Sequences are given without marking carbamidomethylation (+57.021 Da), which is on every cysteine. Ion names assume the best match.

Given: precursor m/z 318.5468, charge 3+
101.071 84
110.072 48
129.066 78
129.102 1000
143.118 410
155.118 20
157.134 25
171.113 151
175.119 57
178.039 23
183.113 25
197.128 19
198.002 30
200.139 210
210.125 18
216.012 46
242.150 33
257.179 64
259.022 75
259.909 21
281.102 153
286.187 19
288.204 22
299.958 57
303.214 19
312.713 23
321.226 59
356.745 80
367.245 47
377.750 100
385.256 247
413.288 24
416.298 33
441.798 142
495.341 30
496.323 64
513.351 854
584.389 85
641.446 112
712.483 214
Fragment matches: 303.214 -> y2 +RK, 416.298 -> y3 +L, 513.351 -> y4 +P, 257.179 -> y4(2+), 641.446 -> y5 +K, 321.226 -> y5(2+), 712.483 -> y6 +A, 356.745 -> y6(2+), 413.288 -> y7(2+) +I, 441.798 -> y8(2+) +G, 129.066 -> b2 +AG, 242.150 -> b3 +I, 129.102 -> y1-H2O, 286.187 -> y2-NH3, 200.139 -> y3-NH3(2+), 495.341 -> y4-H2O, 496.323 -> y4-NH3, 312.713 -> y5-NH3(2+), 101.071 -> a2, 143.118 -> int GI-CO, 171.113 -> int GI, 367.245 -> int PLR
Candidate sequences:
- AGIAKPLRK: high, 99%
Molecular formula: C43H80N14O10; Explained intensity: 78%; Cleavages seen: 7 of 8; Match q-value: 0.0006; Precursor neutral mass: 952.619 Da; Order taken from the database: R8-K9

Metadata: Sample from Macrostomum lignano. The sample: strain: DV1. Proteins were digested with trypsin. These are HCD spectra acquired on Q Exactive.